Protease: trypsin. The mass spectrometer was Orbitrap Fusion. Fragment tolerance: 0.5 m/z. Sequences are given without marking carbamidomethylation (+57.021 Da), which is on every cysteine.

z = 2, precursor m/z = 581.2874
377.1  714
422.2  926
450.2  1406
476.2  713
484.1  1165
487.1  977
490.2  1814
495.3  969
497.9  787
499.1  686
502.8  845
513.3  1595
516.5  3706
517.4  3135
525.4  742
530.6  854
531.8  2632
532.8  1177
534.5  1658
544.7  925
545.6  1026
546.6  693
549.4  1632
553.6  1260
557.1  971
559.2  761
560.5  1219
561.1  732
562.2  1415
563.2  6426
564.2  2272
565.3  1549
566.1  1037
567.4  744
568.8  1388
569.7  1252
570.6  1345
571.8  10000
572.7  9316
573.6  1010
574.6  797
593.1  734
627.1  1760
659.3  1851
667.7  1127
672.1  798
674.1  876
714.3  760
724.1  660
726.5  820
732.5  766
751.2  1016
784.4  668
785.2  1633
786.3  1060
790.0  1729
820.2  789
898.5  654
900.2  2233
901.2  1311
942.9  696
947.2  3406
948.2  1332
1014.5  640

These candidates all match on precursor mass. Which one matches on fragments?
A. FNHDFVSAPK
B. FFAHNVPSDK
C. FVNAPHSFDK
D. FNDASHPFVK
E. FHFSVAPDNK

Option D, FNDASHPFVK.

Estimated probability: 98%
Annotated peaks:
b3: 377.1
y4: 490.2
y5: 627.1
b6: 672.1
y6: 714.3
b7-H2O: 751.2
y7: 785.2
y7 M+1: 786.3
y8: 900.2
y8 M+1: 901.2
y9: 1014.5